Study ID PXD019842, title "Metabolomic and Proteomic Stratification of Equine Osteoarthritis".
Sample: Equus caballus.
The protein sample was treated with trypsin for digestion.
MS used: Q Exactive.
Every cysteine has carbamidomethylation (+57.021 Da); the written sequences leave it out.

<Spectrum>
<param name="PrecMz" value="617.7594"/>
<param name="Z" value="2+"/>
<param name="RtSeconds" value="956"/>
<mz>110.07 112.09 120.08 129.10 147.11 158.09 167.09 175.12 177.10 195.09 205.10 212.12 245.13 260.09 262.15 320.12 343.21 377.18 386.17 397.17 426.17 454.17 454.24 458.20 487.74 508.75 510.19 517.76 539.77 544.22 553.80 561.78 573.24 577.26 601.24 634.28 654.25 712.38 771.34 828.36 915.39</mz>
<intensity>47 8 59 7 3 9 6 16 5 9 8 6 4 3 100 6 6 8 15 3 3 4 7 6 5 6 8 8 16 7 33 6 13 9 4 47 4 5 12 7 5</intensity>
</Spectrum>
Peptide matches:
1. FGDSGHGAEDSR (0.99)
Mods: none; Chemical formula: C49H71N17O21; Error: +2.6 ppm; Share of listed intensity explained: 76%; Bond coverage: 10 of 11; Stretches of unproven order: A8-E9
Annotation:
imm H: 110.07
imm R-NH3: 112.09
imm F: 120.08
y1-NH3: 158.09
int GH-CO: 167.09
y1: 175.12
a2: 177.10
int GH: 195.09
b2: 205.10
y2-NH3: 245.13
int GDS: 260.09
y2: 262.15
b3: 320.12
y3: 377.18
y7^2: 386.17
y9^2: 458.20
y11^2: 544.22
a6: 573.24
y5: 577.26
b6: 601.24
y6: 634.28
y7: 771.34
y8: 828.36
y9: 915.39